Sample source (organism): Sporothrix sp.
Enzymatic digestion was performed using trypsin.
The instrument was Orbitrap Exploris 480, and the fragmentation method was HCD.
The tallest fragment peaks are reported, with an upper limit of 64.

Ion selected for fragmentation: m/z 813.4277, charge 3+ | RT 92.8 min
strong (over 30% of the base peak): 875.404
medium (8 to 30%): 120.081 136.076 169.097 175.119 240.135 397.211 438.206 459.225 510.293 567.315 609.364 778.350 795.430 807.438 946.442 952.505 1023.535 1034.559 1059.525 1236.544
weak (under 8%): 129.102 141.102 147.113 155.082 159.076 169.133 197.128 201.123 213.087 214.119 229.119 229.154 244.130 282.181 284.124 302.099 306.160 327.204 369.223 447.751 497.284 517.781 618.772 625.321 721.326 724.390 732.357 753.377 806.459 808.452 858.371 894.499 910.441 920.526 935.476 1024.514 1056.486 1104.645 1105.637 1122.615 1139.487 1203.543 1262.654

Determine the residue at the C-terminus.
Arginine (R)

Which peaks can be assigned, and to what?
141.102 int PA-CO
155.082 int PG
159.076 int GT
169.097 int PA
175.119 y1
201.123 a2
213.087 int DP
229.119 b2
282.181 int PAL
284.124 int DPA
306.160 y2
327.204 int VAVG
397.211 b4
438.206 y9(2+)
510.293 b5
609.364 b6
625.321 int PALVED
721.326 y7
778.350 y8
858.371 y9-NH3
875.404 y9
946.442 y10
952.505 b9
1023.535 b10
1059.525 y11
1122.615 b11
1262.654 b13-H2O

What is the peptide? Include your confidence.
IDPALVEDVAVGTVLAPGGGATEMR (confidence 99%)

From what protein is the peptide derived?
acetyl-CoA C-acyltransferase (POT1, A0ABP0BLX4, Sporothrix eucalyptigena), residues 73 to 97.

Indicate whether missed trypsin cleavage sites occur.
The peptide contains none.